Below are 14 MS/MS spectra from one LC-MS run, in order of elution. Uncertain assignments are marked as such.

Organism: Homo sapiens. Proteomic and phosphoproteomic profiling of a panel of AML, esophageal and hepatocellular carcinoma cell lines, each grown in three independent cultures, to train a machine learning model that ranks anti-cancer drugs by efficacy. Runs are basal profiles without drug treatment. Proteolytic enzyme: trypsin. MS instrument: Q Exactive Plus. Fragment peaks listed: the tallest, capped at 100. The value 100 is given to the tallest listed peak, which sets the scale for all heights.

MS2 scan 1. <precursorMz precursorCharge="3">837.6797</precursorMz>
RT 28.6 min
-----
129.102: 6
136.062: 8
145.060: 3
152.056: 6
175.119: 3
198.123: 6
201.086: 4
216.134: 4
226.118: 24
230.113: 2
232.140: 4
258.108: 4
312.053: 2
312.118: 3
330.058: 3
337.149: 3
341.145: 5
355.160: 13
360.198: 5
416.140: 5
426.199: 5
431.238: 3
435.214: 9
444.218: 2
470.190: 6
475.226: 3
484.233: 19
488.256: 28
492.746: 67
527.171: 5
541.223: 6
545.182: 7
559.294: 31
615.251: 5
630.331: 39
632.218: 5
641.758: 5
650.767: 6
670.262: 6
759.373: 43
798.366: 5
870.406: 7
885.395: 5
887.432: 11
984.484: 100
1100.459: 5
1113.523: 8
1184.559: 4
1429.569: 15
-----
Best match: SGS(ph)DSESKPDQEAEPQEAAGAQGR (45%) / SGSDS(ph)ESKPDQEAEPQEAAGAQGR (30%) / S(ph)GSDSESKPDQEAEPQEAAGAQGR (10%) / SGSDSES(ph)KPDQEAEPQEAAGAQGR (10%)
Matched peaks (top candidate):
984.484 → y10
492.746 → y10++
759.373 → y8
630.331 → y7
559.294 → y6
488.256 → y5
226.118 → internal PQ
484.233 → y10-NH3++
1429.569 → b14-H3PO4
355.160 → internal EPQ
887.432 → y9
435.214 → y9-H2O++
1113.523 → y11
545.182 → b6-H3PO4
870.406 → y9-NH3
541.223 → internal PDQEA
670.262 → internal PDQEAE
470.190 → internal PDQE
650.767 → b13-H3PO4++
198.123 → internal PQ-CO
615.251 → b12-H3PO4++
426.199 → internal AEPQ
360.198 → y3
632.218 → b7-H3PO4
341.145 → internal PDQ
527.171 → b10-NH3++
416.140 → b5-H3PO4
201.086 → internal EA
1184.559 → y12
258.108 → internal QE
232.140 → y2
216.134 → internal SK
431.238 → y4
175.119 → y1
337.149 → internal EPQ-H2O
145.060 → b2
444.218 → y9++
230.113 → internal QE-CO

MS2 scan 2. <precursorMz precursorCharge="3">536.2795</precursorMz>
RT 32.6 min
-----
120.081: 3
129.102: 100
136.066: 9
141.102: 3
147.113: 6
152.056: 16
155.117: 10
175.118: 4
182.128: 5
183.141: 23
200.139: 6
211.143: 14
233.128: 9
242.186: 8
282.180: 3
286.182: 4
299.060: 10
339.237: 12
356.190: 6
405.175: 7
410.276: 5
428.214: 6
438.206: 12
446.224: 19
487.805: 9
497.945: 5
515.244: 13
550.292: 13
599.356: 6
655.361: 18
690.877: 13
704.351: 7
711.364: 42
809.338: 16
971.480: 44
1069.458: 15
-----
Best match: KAPLKPYPVS(ph)PSDK (98%)
Matched peaks:
129.102 → y1-H2O
971.480 → y9-H3PO4
711.364 → y7-H3PO4
446.224 → y4
655.361 → y12-H3PO4++
809.338 → y7
1069.458 → y9
211.143 → internal PL
690.877 → y13-H3PO4++
550.292 → y10-H3PO4++
515.244 → y5-H3PO4
339.237 → internal PLK
242.186 → internal LK
405.175 → y7++
704.351 → y12++
200.139 → b2
599.356 → internal PLKPY
147.113 → y1
428.214 → y4-H2O
356.190 → y7-H3PO4++
182.128 → b2-H2O
410.276 → b4
282.180 → internal APL

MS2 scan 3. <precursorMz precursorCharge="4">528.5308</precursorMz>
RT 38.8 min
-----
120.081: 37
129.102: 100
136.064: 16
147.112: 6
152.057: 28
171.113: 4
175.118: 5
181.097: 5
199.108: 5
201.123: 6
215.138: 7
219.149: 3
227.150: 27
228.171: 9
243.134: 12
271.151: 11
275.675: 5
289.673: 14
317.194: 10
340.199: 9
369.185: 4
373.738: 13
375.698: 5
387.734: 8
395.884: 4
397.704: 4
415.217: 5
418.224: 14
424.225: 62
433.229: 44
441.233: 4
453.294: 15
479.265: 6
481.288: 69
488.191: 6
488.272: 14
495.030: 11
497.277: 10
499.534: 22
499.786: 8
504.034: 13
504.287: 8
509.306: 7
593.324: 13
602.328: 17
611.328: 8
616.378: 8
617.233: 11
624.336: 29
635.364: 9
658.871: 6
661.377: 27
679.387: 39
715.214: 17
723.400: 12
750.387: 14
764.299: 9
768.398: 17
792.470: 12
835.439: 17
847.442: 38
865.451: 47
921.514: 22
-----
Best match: GGRPLPTLEVKPPDRPSS(ph)K (70%) / GGRPLPTLEVKPPDRPS(ph)SK (25%)
Matched peaks (top candidate):
129.102 → y1-H2O
481.288 → b5
865.451 → y8-H3PO4
433.229 → y8-H3PO4++
679.387 → b7
661.377 → b7-H2O
921.514 → b9
768.398 → y7-H3PO4
453.294 → a5
289.673 → b6++
504.034 → parent-H3PO4++++
792.470 → b8
271.151 → b3
497.277 → y9-H3PO4++
340.199 → b7++
387.734 → b8-H2O++
504.287 → parent-H3PO4++++ isotope
611.328 → y11-H3PO4++
147.112 → y1
441.233 → internal PTLE
369.185 → internal PDR

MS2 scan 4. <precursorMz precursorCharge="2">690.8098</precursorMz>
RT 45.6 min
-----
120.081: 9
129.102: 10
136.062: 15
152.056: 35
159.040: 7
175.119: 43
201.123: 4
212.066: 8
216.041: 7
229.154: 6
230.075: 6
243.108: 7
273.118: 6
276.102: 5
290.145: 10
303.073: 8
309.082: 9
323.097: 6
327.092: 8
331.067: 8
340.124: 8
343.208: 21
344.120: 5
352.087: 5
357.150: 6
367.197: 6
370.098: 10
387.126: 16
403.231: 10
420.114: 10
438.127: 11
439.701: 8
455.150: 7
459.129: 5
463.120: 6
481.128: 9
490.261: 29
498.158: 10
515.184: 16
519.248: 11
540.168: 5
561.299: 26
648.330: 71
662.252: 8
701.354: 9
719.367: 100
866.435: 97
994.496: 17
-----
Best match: (carb)-DNNQFASASLDR (70%)
Matched peaks:
719.367 → y7
866.435 → y8
648.330 → y6
175.119 → y1
490.261 → y4
561.299 → y5
994.496 → y9
387.126 → b3
515.184 → b4
290.145 → y2
498.158 → b4-NH3
403.231 → y3
370.098 → b3-NH3
120.081 → F immonium
701.354 → y7-H2O
662.252 → b5
243.108 → internal NQ
159.040 → b1
273.118 → y2-NH3
357.150 → internal NNQ
201.123 → internal SL

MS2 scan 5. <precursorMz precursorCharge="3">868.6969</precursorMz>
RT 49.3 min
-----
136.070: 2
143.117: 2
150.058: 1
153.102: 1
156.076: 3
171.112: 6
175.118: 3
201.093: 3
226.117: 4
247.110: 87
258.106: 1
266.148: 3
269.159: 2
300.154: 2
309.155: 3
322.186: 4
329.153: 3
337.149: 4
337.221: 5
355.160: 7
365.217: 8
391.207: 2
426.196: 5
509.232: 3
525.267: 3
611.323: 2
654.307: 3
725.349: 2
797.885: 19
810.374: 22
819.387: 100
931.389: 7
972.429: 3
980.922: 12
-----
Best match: VAEPGAEATSSTGEESGS(ph)EHPPAVPM (25%) / VAEPGAEATSSTGEES(ph)GSEHPPAVPM (25%) / VAEPGAEATSS(ph)TGEESGSEHPPAVPM (10%) / VAEPGAEATS(ph)STGEESGSEHPPAVPM (10%)
Matched peaks (top candidate):
247.110 → y2
365.217 → internal PPAV
355.160 → internal AEPG
171.112 → b2
426.196 → internal PGAEA
226.117 → internal PGA
266.148 → internal PPA
654.307 → b7
525.267 → b6
143.117 → a2
725.349 → b8
611.323 → y6
300.154 → b3
258.106 → internal GAE
150.058 → y1
153.102 → b2-H2O

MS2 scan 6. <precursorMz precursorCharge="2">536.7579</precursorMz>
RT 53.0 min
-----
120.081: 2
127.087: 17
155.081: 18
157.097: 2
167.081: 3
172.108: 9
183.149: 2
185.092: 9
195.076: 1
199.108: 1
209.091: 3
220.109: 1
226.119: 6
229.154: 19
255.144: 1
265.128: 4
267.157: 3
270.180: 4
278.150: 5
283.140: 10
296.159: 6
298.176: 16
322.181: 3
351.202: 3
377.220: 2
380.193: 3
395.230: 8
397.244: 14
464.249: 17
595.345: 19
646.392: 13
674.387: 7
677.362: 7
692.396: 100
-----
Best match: GPQPPTVS(ph)PI (99%)
Matched peaks:
692.396 → y7-H3PO4
595.345 → y6-H3PO4
229.154 → y2
155.081 → b2
127.087 → a2
298.176 → y3-H3PO4
397.244 → y4-H3PO4
283.140 → b3
395.230 → internal PPTV
677.362 → b7
296.159 → internal PPT
226.119 → internal PQ
278.150 → internal PPT-H2O
265.128 → b3-H2O
380.193 → b4
255.144 → a3
199.108 → internal PT

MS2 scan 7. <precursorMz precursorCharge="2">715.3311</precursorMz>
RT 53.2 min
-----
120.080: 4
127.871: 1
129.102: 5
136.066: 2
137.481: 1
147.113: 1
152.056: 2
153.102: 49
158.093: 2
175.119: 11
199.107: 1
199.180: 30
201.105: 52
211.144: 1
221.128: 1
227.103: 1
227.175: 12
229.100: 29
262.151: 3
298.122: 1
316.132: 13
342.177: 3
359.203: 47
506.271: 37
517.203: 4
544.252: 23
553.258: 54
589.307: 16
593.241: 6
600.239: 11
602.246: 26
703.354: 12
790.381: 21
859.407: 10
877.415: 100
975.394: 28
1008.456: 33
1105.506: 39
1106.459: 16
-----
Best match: LLPMSSNT(ph)FPSR (90%) / LLPMSS(ph)NTFPSR (10%)
Matched peaks (top candidate):
877.415 → y8-H3PO4
553.258 → y10-H3PO4++
201.105 → internal PM-CO
359.203 → y3
1105.506 → y10-H3PO4
506.271 → y4
1008.456 → y9-H3PO4
199.180 → a2
229.100 → internal PM
975.394 → y8
602.246 → y10++
790.381 → y7-H3PO4
589.307 → y5-H3PO4
316.132 → internal PMS
703.354 → y6-H3PO4
227.175 → b2
175.119 → y1
593.241 → y10-H2O++
517.203 → internal PMSSN
120.080 → F immonium
342.177 → y3-NH3
262.151 → y2
158.093 → y1-NH3
211.144 → internal LP
298.122 → internal PMS-H2O

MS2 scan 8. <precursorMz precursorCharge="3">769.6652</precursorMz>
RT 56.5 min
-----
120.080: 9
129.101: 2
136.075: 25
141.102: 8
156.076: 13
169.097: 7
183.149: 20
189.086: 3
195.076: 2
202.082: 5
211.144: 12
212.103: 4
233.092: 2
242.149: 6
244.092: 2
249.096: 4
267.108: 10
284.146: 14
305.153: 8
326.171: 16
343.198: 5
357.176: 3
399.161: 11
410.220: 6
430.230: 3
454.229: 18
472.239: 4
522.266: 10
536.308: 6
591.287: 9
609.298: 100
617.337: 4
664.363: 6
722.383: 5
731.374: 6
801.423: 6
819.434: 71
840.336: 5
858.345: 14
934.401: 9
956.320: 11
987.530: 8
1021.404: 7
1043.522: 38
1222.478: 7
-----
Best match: STLQDS(ph)DEYSNPAPLPLDQH (95%)
Matched peaks:
609.298 → y5
819.434 → y7
136.075 → Y immonium
183.149 → internal PL-CO
454.229 → internal PLDQ
326.171 → internal PLD
858.345 → b8-H3PO4
156.076 → y1
211.144 → internal PL
399.161 → y3
956.320 → b8
267.108 → y2-NH3
591.287 → y5-H2O
141.102 → internal PA-CO
987.530 → y9
305.153 → y5++
169.097 → internal PA
1021.404 → b9-H3PO4
1222.478 → b11-H3PO4
664.363 → internal PLPLDQ
536.308 → internal PLPLD
242.149 → internal LQ
410.220 → y7++
801.423 → y7-H2O
343.198 → internal TLQ
722.383 → y6
202.082 → internal SN
212.103 → internal NP
430.230 → b4
357.176 → internal LQD
189.086 → b2
244.092 → internal QD

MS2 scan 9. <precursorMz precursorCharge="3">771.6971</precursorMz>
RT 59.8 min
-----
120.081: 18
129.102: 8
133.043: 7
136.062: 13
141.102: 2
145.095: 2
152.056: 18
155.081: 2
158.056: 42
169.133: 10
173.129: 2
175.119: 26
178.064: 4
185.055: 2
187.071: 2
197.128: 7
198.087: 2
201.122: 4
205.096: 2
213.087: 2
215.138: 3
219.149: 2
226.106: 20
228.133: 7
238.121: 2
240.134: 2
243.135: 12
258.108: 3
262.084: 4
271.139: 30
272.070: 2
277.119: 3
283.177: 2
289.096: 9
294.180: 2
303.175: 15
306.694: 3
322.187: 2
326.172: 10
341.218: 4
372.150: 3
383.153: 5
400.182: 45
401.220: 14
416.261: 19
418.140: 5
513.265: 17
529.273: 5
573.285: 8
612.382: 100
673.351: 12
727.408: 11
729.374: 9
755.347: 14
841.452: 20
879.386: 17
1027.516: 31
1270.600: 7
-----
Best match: (carb)-NIELIC(cam)QENEGENDPVLQR (90%)
Matched peaks:
612.382 → y5
400.182 → b3
158.056 → b1
1027.516 → y9
271.139 → b2
175.119 → y1
841.452 → y7
416.261 → y3
513.265 → b4
303.175 → y2
755.347 → y13-H2O++
243.135 → internal IE
727.408 → y6
169.133 → internal PV-CO
289.096 → internal C(cam)Q
1270.600 → y11
197.128 → internal PV
133.043 → C(cam) immonium
418.140 → internal C(cam)QE
383.153 → b3-NH3
341.218 → internal VLQ
215.138 → internal IE-CO
258.108 → internal QE
372.150 → internal QEN
306.694 → y5++
187.071 → internal EG
213.087 → internal DP

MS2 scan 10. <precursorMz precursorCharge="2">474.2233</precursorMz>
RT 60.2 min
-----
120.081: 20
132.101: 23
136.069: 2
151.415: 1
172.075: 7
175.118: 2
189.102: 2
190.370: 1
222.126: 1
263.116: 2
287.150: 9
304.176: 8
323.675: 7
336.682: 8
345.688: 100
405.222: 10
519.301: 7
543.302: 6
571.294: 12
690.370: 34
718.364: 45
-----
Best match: FRTPS(ph)FL (98%)
Matched peaks:
718.364 → b6-H3PO4
132.101 → y1
120.081 → F immonium
571.294 → b5-H3PO4
405.222 → b3
287.150 → b2-NH3
304.176 → b2

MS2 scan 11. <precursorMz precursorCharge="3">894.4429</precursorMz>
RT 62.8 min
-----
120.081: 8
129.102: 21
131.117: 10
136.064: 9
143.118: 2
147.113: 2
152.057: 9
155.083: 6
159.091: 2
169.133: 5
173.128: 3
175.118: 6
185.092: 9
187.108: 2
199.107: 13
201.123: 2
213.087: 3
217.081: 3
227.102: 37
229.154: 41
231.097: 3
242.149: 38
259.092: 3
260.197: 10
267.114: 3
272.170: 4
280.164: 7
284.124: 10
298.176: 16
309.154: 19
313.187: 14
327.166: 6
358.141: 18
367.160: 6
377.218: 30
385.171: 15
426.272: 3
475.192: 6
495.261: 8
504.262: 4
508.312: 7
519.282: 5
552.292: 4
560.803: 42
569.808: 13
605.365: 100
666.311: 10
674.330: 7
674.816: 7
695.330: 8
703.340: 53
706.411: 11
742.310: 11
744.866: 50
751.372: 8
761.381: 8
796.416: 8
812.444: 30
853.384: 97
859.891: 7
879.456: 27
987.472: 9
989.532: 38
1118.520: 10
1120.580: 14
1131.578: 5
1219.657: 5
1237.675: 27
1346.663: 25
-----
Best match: LQALKEEPQTVPEMPGETPPLS(ph)PI (99%)
Matched peaks:
605.365 → y6-H3PO4
703.340 → y6
560.803 → b10-H2O++
229.154 → y2
242.149 → b2
989.532 → y10-H3PO4
227.102 → internal EP
812.444 → b7
1237.675 → b11
1346.663 → y13-H3PO4
309.154 → internal PQT-H2O
358.141 → internal PEM
298.176 → y3-H3PO4
385.171 → internal PGET
313.187 → b3
569.808 → b10++
199.107 → internal TP
706.411 → y7-H3PO4
284.124 → internal PGE
508.312 → y5-H3PO4
475.192 → internal PPLS(ph)
155.083 → internal PG
327.166 → internal PQT
519.282 → b9++
1219.657 → b11-H2O
426.272 → b4
173.128 → internal TV-CO
213.087 → internal ET-H2O
259.092 → internal EE
231.097 → internal ET
201.123 → internal TV

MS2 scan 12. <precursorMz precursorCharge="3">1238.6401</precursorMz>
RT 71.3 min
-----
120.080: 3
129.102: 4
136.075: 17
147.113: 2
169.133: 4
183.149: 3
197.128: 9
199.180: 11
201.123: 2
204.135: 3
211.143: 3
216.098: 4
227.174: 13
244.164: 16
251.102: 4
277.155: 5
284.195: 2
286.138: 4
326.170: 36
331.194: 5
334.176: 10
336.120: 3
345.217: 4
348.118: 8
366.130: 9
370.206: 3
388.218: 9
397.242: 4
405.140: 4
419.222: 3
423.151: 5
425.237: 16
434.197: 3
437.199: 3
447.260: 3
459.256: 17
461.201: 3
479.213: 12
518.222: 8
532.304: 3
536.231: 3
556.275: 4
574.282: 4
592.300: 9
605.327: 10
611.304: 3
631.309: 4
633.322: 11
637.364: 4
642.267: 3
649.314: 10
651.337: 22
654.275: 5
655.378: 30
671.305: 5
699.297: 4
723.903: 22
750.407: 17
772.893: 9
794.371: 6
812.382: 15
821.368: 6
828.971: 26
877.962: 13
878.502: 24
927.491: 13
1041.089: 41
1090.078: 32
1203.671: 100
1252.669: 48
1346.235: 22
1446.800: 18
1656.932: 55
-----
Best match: LLYSDYGIGEVPVEPLDVPLPSTIRPAS(ph)PVAGSPK (80%) / LLYSDYGIGEVPVEPLDVPLPS(ph)TIRPASPVAGSPK (5%)
Matched peaks (top candidate):
1203.671 → y24-H3PO4++
1656.932 → y17-H3PO4
1252.669 → y24++
1041.089 → y21-H3PO4++
326.170 → internal EVP
1090.078 → y21++
655.378 → y7
828.971 → y17-H3PO4++
878.502 → y18-H3PO4++
723.903 → y15-H3PO4++
651.337 → internal PVEPLD
1346.235 → y27-H3PO4++
136.075 → Y immonium
459.256 → y5
244.164 → y2
425.237 → internal EVPV
812.382 → b7
927.491 → y18++
227.174 → b2
877.962 → y17++
479.213 → internal LYSD
199.180 → a2
334.176 → internal YGI
366.130 → internal YSD
197.128 → internal VP
388.218 → y4
592.300 → b5
772.893 → y15++
348.118 → internal YSD-H2O
794.371 → b7-H2O
331.194 → y3
423.151 → internal SDYG
277.155 → internal LY
169.133 → internal VP-CO
574.282 → b5-H2O
216.098 → internal AGS
129.102 → y1-H2O
637.364 → y7-H2O
286.138 → internal GEV
251.102 → internal YS
211.143 → internal PL
370.206 → y4-H2O
336.120 → internal DYG
183.149 → internal PL-CO
147.113 → y1

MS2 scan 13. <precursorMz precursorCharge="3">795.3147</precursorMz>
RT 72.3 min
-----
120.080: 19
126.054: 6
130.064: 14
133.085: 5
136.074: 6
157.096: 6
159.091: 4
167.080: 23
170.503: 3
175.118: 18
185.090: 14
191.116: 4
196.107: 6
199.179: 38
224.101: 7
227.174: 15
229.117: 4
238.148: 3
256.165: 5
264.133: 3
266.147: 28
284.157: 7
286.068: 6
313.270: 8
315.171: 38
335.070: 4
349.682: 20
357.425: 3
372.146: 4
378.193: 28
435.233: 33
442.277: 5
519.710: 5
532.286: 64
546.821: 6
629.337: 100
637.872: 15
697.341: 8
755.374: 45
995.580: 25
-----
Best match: LLPS(ph)VWSES(ph)EDGAGS(ph)PPPYR (30%) / LLPS(ph)VWS(ph)ESEDGAGS(ph)PPPYR (25%) / LLPSVWS(ph)ES(ph)EDGAGS(ph)PPPYR (20%)
Matched peaks (top candidate):
629.337 → y5
532.286 → y4
755.374 → y7-H3PO4
199.179 → a2
315.171 → y5++
435.233 → y3
378.193 → y7-H3PO4++
349.682 → y6-H3PO4++
175.118 → y1
227.174 → b2
136.074 → Y immonium
159.091 → W immonium

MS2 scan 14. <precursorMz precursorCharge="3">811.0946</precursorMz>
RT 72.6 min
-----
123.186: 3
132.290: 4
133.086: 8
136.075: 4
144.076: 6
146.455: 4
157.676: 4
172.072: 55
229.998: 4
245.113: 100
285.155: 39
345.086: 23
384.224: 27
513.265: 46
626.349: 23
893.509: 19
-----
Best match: (carb)-QIVEILTAYASAVGIGTTQVQPE (40%)
Matched peaks:
245.113 → y2
172.072 → b1
513.265 → b4
285.155 → b2
384.224 → b3
626.349 → b5
893.509 → b8-H2O
144.076 → a1
136.075 → Y immonium